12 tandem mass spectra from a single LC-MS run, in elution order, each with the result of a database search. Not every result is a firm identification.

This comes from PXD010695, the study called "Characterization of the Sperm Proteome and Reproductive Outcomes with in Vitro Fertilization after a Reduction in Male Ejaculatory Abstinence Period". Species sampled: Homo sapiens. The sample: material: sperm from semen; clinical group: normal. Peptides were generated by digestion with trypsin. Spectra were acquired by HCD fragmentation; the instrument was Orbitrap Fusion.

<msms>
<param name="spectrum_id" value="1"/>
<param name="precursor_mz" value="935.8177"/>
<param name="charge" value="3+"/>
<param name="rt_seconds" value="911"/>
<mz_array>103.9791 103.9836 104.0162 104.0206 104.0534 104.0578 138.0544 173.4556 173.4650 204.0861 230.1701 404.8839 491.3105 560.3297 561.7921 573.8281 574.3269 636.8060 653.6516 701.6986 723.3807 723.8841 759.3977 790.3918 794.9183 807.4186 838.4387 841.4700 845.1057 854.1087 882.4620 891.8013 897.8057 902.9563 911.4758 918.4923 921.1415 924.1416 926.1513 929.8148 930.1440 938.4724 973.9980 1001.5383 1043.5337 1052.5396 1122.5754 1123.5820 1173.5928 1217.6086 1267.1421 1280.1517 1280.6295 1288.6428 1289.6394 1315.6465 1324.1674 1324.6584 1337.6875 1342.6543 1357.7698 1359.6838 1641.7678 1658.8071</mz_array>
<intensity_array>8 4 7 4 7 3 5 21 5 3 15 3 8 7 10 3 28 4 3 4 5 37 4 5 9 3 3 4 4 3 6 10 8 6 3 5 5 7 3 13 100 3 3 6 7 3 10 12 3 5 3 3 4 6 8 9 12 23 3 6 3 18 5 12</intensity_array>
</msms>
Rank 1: (tmt)-GSSGGSGAK(tmt)PSDAASEAARPATSTLN [fairly confident, 90%]
Modified residues: a TMT 6/10/11-plex tag on the N-terminus and a TMT 6/10/11-plex tag on K9
Chemical formula: C109[13C]8H195N33[15N]2O44
Calculated mass: 2804.4306 Da
Error: +0.2 ppm
Peptide ends: one end was not made by the enzyme
Explained peaks: 1001.54 y10; 1217.61 y12; 1288.64 y13; 1359.68 y14; 1658.81 y17; 790.39 b8; 574.33 b9 2+; 723.88 b12 2+; 759.40 b13 2+; 794.92 b14 2+; 838.44 b15 2+; 902.96 b16 2+; 938.47 b17 2+; 974.00 b18 2+; 1342.65 y14-NH3; 1641.77 y17-NH3; 1043.53 b19-NH3 2+; 929.81 precursor-H2O 3+; 930.14 precursor-NH3 3+; 230.17 cleaved tag; 1289.64 y13 M+1

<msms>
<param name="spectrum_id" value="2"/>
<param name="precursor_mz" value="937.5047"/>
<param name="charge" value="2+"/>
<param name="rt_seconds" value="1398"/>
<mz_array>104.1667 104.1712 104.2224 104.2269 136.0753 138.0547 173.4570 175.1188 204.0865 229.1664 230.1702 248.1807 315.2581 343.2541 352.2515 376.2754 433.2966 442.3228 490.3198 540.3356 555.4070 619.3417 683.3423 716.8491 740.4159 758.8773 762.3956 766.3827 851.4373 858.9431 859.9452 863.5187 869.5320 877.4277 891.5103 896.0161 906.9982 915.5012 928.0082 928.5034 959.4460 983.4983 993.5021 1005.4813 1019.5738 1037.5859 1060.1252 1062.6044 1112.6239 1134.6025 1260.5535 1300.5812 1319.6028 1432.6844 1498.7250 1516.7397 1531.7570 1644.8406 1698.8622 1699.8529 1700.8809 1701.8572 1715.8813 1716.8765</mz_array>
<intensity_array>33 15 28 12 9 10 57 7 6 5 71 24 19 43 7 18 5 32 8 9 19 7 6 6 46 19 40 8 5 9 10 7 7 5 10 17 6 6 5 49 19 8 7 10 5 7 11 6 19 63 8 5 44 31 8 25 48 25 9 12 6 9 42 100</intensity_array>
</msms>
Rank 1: (tmt)-IVLGQEQDSYGGK(tmt) with a sodium ion in place of a proton (+21.982 Da); the site is not settled [fairly confident, 90%]
Explained peaks: 376.28 y1; 433.30 y2; 490.32 y3; 740.42 y5; 877.43 y6; 1005.48 y7; 1319.60 y10; 1432.68 y11; 716.85 y11 2+; 1531.76 y12; 766.38 y12 2+; 343.25 b1; 442.32 b2; 555.41 b3; 869.53 b6; 1134.60 b8; 1498.73 b12; 315.26 a1; 928.50 precursor-H2O 2+; 136.08 Y immonium; 230.17 cleaved tag

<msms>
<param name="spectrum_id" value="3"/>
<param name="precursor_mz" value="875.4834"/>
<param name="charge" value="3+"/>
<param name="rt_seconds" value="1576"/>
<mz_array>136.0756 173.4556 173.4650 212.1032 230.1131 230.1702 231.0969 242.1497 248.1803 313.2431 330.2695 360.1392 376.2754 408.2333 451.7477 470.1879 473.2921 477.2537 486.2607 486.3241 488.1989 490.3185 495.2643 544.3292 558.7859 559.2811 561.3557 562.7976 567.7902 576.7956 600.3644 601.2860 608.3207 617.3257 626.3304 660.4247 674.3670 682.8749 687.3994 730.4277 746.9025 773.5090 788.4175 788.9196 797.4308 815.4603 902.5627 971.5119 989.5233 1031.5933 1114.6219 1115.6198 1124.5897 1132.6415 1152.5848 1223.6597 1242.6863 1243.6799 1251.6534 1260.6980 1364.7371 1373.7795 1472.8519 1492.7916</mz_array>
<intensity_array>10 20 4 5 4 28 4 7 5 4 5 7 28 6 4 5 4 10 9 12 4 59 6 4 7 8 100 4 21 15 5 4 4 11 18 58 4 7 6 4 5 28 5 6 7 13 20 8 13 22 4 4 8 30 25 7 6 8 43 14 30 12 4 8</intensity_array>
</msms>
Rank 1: K(tmt)QGGSQSSYVLQTEELVANK(tmt) [confident, 98%]
Modified residues: a TMT 6/10/11-plex tag on K1 and a TMT 6/10/11-plex tag on K20
Chemical formula: C108[13C]8H192N28[15N]2O38
Calculated mass: 2623.4223 Da
Error: +2.3 ppm
Explained peaks: 376.28 y1; 490.32 y2; 561.36 y3; 660.42 y4; 773.51 y5; 1031.59 y7; 1132.64 y8; 1260.70 y9; 1373.78 y10; 1472.85 y11; 486.32 b2; 600.36 b4; 687.40 b5; 815.46 b6; 408.23 b6 2+; 451.75 b7 2+; 989.52 b8; 495.26 b8 2+; 1152.58 b9; 576.80 b9 2+; 1251.65 b10; 626.33 b10 2+; 1364.74 b11; 682.87 b11 2+; 1492.79 b12; 746.90 b12 2+; 797.43 b13 2+; 473.29 y2-NH3; 544.33 y3-NH3; 1114.62 y8-H2O; 1115.62 y8-NH3; 1242.69 y9-H2O; 1243.68 y9-NH3; 971.51 b8-H2O; 486.26 b8-H2O 2+; 567.79 b9-H2O 2+; 617.33 b10-H2O 2+; 788.42 b13-H2O 2+; 788.92 b13-NH3 2+; 330.27 a1; 1124.59 a9; 1223.66 a10; 212.10 int QT-H2O; 230.11 int QT; 231.10 int TE; 242.15 int LQ; 360.14 int TEE; 488.20 int QTEE; 136.08 Y immonium; 230.17 cleaved tag

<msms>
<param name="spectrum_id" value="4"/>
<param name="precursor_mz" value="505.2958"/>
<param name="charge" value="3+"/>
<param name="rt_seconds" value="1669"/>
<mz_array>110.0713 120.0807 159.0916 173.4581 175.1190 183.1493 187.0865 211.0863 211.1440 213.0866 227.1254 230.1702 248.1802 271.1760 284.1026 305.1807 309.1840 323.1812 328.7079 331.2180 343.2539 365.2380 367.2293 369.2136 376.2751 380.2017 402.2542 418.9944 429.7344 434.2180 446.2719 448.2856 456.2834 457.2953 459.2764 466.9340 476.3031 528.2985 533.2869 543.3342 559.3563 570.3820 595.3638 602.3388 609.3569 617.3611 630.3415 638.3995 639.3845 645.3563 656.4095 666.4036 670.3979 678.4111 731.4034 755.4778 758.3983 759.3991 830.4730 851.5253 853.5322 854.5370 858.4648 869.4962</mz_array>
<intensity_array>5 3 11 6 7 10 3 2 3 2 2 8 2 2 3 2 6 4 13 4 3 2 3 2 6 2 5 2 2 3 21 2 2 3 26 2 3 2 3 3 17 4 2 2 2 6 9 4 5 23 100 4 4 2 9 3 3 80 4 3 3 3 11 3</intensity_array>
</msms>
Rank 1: (tmt)-TAGWNVPIGTLR [confident, 99%]
Modified residues: a TMT 6/10/11-plex tag on the N-terminus
Chemical formula: C66[13C]4H113N18[15N]O18
Calculated mass: 1512.8616 Da
Error: +2.7 ppm
Explained peaks: 175.12 y1; 446.27 y4; 559.36 y5; 656.41 y6; 328.71 y6 2+; 755.48 y7; 528.30 y9 2+; 331.22 b1; 402.25 b2; 459.28 b3; 645.36 b4; 759.40 b5; 858.46 b6; 271.18 y2-NH3; 638.40 y6-H2O; 639.38 y6-NH3; 617.36 a4; 731.40 a5; 830.47 a6; 183.15 int PI-CO; 211.14 int PI; 369.21 int PIGT; 159.09 W immonium; 230.17 cleaved tag

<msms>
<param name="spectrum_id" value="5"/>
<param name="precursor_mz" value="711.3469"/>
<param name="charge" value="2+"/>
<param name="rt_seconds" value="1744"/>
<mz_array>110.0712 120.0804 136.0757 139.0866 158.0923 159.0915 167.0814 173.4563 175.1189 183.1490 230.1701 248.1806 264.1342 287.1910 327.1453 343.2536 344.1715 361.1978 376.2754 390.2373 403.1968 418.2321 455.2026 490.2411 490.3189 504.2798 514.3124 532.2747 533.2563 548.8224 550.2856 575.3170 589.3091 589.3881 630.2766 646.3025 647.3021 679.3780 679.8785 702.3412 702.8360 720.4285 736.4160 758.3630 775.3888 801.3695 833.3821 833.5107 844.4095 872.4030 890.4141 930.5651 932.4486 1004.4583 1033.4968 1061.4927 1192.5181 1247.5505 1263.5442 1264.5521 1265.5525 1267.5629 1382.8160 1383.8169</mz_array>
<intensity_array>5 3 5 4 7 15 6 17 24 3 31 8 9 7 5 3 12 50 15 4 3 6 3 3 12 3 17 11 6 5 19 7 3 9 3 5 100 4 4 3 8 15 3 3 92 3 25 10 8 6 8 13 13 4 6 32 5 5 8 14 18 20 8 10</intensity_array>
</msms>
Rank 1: (tmt)-GMNN(deam)WVEWR [confident, 99%]
Modified residues: a TMT 6/10/11-plex tag on the N-terminus and deamidation on N4
Chemical formula: C61[13C]4H93N16[15N]O17S
Calculated mass: 1420.6761 Da
Error: +2.2 ppm
Explained peaks: 175.12 y1; 361.20 y2; 490.24 y3; 589.31 y4; 775.39 y5; 890.41 y6; 1004.46 y7; 287.19 b1; 418.23 b2; 532.27 b3; 647.30 b4; 833.38 b5; 932.45 b6; 1061.49 b7; 158.09 y1-NH3; 344.17 y2-NH3; 758.36 y5-NH3; 872.40 y6-H2O; 630.28 b4-NH3; 390.24 a2; 504.28 a3; 1033.50 a7; 702.34 precursor-H2O 2+; 702.84 precursor-NH3 2+; 159.09 W immonium; 230.17 cleaved tag

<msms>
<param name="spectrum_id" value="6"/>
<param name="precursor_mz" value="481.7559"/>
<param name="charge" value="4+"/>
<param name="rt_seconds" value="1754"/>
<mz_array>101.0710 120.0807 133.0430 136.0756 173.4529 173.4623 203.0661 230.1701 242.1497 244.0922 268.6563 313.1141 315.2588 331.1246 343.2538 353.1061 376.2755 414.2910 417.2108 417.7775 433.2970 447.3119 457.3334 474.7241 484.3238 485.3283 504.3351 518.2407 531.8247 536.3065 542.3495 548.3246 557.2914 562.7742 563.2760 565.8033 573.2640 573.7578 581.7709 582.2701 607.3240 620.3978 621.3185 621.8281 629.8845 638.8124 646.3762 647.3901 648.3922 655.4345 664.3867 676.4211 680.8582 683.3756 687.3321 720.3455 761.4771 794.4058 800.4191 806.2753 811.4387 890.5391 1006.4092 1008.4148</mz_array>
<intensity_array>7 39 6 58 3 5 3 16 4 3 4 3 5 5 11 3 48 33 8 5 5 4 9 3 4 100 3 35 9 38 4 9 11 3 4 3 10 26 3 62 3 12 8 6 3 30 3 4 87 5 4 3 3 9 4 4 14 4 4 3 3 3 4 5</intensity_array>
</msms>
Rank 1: (tmt)-IAAYLQSDQFC(cam)K(tmt) with a sodium ion in place of a proton (+21.982 Da); the site is not settled [fairly confident, 90%]
Explained peaks: 376.28 y1; 536.31 y2; 268.66 y2 2+; 683.38 y3; 811.44 y4; 474.72 y5 2+; 518.24 y6 2+; 582.27 y7 2+; 638.81 y8 2+; 720.35 y9 2+; 343.25 b1; 414.29 b2; 485.33 b3; 648.39 b4; 761.48 b5; 794.41 y4-NH3; 573.26 y7-H2O 2+; 573.76 y7-NH3 2+; 315.26 a1; 457.33 a3; 620.40 a4; 242.15 int LQ; 353.11 int QSD(na); 101.07 Q immonium; 120.08 F immonium; 133.04 C(cam) immonium; 136.08 Y immonium; 230.17 cleaved tag

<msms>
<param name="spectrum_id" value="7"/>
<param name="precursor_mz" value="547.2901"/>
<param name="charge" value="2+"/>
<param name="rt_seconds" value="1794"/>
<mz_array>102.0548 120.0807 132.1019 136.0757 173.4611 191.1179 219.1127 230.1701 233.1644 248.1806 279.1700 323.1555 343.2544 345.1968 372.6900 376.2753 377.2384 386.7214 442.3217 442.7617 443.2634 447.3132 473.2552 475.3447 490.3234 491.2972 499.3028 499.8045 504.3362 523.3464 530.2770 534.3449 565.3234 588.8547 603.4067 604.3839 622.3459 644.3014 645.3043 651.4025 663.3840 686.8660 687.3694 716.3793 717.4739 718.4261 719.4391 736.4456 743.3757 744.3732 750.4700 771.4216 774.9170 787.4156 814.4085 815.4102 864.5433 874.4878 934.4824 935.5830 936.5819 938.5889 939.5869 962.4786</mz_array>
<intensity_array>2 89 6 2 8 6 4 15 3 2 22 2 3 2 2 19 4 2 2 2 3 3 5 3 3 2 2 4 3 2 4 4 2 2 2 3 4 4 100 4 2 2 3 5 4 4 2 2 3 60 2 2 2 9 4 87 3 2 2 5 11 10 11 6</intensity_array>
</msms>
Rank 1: (tmt)-DGAGDVAFI [confident, 99%]
Modified residues: a TMT 6/10/11-plex tag on the N-terminus
Chemical formula: C46[13C]4H77N10[15N]O16
Calculated mass: 1092.5654 Da
Error: +0.2 ppm
Peptide ends: one end was not made by the enzyme
Explained peaks: 132.10 y1; 279.17 y2; 345.20 b1; 473.26 b3; 530.28 b4; 645.30 b5; 744.37 b6; 815.41 b7; 962.48 b8; 716.38 a6; 787.42 a7; 934.48 a8; 191.12 int AF-CO; 219.11 int AF; 120.08 F immonium; 230.17 cleaved tag

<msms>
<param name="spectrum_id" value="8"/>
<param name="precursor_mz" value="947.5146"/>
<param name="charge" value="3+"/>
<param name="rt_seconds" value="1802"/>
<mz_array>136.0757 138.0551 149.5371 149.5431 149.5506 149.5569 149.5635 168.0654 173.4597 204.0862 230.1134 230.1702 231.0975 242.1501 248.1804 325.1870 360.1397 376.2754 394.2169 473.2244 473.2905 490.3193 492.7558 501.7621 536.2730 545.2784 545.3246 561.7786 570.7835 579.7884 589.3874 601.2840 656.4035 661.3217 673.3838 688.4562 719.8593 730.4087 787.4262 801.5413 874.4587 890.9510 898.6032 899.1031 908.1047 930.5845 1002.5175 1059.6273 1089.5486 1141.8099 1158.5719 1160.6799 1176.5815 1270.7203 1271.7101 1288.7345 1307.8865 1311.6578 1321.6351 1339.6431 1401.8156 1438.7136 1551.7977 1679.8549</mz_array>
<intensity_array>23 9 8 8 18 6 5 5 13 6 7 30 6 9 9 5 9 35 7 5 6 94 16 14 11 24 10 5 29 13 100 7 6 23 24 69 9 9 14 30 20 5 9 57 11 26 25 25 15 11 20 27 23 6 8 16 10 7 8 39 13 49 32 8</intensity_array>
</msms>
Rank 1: (tmt)-GRTQ(deam)GGSQSSYVLQTEELVVNK(tmt) selected as M+1 [fairly confident, 90%]
Modified residues: a TMT 6/10/11-plex tag on the N-terminus, deamidation on Q4 and a TMT 6/10/11-plex tag on K22
Chemical formula: C116[13C]8H205N31[15N]2O42
Calculated mass: 2838.5129 Da
Explained peaks: 376.28 y1; 490.32 y2; 589.39 y3; 688.46 y4; 801.54 y5; 930.58 y6; 1059.63 y7; 1160.68 y8; 1288.73 y9; 1401.82 y10; 673.38 b4; 730.41 b5; 787.43 b6; 394.22 b6 2+; 874.46 b7; 1002.52 b8; 501.76 b8 2+; 1089.55 b9; 545.28 b9 2+; 1176.58 b10; 1339.64 b11; 1438.71 b12; 719.86 b12 2+; 1551.80 b13; 1679.85 b14; 890.95 b15 2+; 473.29 y2-NH3; 1270.72 y9-H2O; 1271.71 y9-NH3; 492.76 b8-H2O 2+; 536.27 b9-H2O 2+; 1158.57 b10-H2O; 579.79 b10-H2O 2+; 1321.64 b11-H2O; 661.32 b11-H2O 2+; 1311.66 a11; 230.11 int QT; 231.10 int TQ(deam); 242.15 int LQ; 360.14 int TEE; 473.22 int TEEL; 136.08 Y immonium; 230.17 cleaved tag

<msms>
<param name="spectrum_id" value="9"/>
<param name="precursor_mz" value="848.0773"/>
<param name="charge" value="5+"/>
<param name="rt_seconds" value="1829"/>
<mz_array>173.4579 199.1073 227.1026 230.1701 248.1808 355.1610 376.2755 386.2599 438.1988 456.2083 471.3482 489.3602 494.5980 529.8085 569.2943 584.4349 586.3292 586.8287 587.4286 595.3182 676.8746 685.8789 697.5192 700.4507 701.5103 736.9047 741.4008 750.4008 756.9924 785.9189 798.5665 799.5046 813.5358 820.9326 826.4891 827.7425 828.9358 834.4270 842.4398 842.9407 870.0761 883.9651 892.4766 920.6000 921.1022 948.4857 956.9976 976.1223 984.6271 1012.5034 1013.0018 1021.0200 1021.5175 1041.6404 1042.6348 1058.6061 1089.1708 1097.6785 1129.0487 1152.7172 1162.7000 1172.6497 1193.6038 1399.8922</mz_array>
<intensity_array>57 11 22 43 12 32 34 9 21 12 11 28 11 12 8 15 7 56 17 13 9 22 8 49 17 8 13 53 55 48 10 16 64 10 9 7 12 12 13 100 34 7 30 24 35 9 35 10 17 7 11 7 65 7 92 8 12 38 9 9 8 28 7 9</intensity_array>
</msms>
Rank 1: (tmt)-K(tmt)PDC(cam)VNPTEANVEEPEQTLLIK(tmt)PEDIVLK(tmt) selected as M+1 [confident, 98%]
Modified residues: a TMT 6/10/11-plex tag on the N-terminus, a TMT 6/10/11-plex tag on K1, carbamidomethylation on C4, a TMT 6/10/11-plex tag on K22 and a TMT 6/10/11-plex tag on K29
Chemical formula: C177[13C]16H320N40[15N]4O58S
Calculated mass: 4234.3582 Da
Explained peaks: 376.28 y1; 489.36 y2; 701.51 y4; 1042.63 y7; 1399.89 y8; 700.45 y8 2+; 756.99 y9 2+; 813.54 y10 2+; 870.08 y11 2+; 920.60 y12 2+; 984.63 y13 2+; 1097.68 y15 2+; 587.43 b1; 799.50 b3; 1058.61 b5; 529.81 b5 2+; 1172.65 b6; 586.83 b6 2+; 685.88 b8 2+; 750.40 b9 2+; 785.92 b10 2+; 842.94 b11 2+; 892.48 b12 2+; 957.00 b13 2+; 1021.52 b14 2+; 471.35 y2-H2O; 976.12 y13-NH3 2+; 1089.17 y15-NH3 2+; 676.87 b8-H2O 2+; 741.40 b9-H2O 2+; 834.43 b11-NH3 2+; 883.97 b12-NH3 2+; 948.49 b13-NH3 2+; 1012.50 b14-H2O 2+; 1013.00 b14-NH3 2+; 199.11 int PT; 227.10 int EP; 355.16 int PEQ; 456.21 int PEQT; 569.29 int PEQTL; 584.43 int LIK(tmt); 697.52 int LLIK(tmt); 230.17 cleaved tag; 921.10 y12 2+ M+1

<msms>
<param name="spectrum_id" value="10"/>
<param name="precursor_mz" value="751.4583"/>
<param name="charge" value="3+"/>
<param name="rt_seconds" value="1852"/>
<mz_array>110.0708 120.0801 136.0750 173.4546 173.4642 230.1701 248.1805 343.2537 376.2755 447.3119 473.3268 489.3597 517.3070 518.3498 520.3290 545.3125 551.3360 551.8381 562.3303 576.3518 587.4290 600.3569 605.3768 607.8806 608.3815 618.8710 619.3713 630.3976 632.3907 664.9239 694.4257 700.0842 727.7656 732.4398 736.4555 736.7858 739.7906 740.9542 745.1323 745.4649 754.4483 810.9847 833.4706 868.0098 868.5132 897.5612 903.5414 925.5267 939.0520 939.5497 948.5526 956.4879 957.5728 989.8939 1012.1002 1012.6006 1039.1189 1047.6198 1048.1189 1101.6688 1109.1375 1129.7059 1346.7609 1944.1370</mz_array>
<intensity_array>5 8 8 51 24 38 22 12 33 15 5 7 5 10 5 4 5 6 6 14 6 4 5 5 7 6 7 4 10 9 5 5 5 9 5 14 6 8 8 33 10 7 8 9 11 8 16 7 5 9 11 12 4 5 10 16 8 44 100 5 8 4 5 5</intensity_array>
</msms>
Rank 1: unknown

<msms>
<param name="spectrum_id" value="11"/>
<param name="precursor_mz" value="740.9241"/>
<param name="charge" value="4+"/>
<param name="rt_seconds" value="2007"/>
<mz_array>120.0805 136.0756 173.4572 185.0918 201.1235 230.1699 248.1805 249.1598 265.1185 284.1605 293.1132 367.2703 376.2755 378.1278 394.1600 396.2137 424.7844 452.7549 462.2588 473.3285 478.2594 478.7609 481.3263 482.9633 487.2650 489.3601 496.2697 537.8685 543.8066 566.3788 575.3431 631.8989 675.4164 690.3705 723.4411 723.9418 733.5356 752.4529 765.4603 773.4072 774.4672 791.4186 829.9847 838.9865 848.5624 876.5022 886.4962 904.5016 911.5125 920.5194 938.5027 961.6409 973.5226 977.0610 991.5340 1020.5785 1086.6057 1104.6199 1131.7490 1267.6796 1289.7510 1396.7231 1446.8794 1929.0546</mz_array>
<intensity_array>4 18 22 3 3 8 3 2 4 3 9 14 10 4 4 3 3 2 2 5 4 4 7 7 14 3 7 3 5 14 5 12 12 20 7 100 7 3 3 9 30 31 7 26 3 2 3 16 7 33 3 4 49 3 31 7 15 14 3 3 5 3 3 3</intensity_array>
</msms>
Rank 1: (tmt)-MTLDTLSIYETP(ox)SMGLLDK(tmt)K(tmt) selected as M+1 [tentative, 55%]; alternatively (tmt)-MTLDTLSIYETPSM(ox)GLLDK(tmt)K(tmt) selected as M+1 [doubtful, 35%]
The fragments leave the site open.
Explained peaks, taking the likeliest candidate: 376.28 y1; 733.54 y2; 367.27 y2 2+; 848.56 y3; 424.78 y3 2+; 961.64 y4; 481.33 y4 2+; 537.87 y5 2+; 1131.75 y6; 566.38 y6 2+; 631.90 y7 2+; 675.42 y8 2+; 462.26 b2; 575.34 b3; 690.37 b4; 791.42 b5; 904.50 b6; 991.53 b7; 1104.62 b8; 1267.68 b9; 1396.72 b10; 773.41 b5-H2O; 886.50 b6-H2O; 973.52 b7-H2O; 1086.61 b8-H2O; 876.50 a6; 201.12 int LS; 265.12 int YE-CO; 293.11 int YE; 394.16 int YET; 136.08 Y immonium; 230.17 cleaved tag

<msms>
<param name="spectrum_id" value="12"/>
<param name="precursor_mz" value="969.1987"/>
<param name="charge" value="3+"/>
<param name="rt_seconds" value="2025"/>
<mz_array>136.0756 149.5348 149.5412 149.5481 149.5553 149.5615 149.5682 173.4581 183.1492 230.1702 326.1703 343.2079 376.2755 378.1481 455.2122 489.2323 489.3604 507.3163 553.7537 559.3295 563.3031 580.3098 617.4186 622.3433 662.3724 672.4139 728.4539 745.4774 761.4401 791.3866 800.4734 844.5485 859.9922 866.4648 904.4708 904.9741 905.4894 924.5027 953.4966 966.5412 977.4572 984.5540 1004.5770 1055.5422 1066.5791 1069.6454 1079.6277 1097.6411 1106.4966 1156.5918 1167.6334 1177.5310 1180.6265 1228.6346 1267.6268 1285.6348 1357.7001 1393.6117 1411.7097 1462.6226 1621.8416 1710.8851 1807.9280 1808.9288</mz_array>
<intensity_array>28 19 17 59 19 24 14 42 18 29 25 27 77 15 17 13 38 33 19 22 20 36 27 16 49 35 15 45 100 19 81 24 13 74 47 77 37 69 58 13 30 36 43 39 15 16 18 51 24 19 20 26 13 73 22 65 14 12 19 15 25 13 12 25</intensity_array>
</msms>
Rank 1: (tmt)-ISELQPSLPPGSLQPLLSC(cam)SLDAPR selected as M+1 [fairly confident, 90%]
Modified residues: a TMT 6/10/11-plex tag on the N-terminus and carbamidomethylation on C19
Chemical formula: C125[13C]4H215N32[15N]O40S
Calculated mass: 2903.5629 Da
Explained peaks: 343.21 y3; 1228.63 y11; 1710.89 y16; 1807.93 y17; 904.47 y17 2+; 559.33 b3; 672.41 b4; 800.47 b5; 984.55 b7; 1097.64 b8; 966.54 b7-H2O; 1079.63 b8-H2O; 1069.65 a8; 580.31 int PPGSLQ; 230.17 cleaved tag; 904.97 y17 2+ M+1; 1808.93 y17 M+1